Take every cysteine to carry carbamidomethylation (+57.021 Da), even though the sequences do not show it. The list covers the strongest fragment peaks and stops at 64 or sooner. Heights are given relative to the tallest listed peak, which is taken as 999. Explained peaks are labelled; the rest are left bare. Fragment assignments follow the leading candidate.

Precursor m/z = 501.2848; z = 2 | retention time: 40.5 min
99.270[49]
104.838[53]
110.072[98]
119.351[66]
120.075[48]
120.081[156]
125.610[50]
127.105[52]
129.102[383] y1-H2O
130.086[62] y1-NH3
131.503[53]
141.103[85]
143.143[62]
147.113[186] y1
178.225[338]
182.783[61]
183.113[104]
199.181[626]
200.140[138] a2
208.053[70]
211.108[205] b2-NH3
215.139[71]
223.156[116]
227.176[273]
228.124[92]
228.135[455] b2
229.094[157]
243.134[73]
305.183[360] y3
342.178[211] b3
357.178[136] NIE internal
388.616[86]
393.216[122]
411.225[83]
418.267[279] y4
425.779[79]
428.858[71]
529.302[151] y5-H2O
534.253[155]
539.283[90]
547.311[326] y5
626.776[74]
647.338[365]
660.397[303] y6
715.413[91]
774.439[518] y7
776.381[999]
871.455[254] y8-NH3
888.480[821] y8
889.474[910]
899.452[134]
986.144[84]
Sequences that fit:
1. INNIELSAK	very high
Molecular formula: C43H76N12O15; Monoisotopic mass: 1000.5553 Da; Bond coverage: 7 of 8; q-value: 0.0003; Residues the ladder does not order: S7-A8

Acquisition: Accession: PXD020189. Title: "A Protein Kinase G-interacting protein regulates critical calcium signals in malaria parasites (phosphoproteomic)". The biological material was derived from Plasmodium berghei ANKA. Experimental condition: strain: ANKA. Enzymatic digestion was performed using trypsin. MS/MS acquired on Orbitrap Fusion Lumos.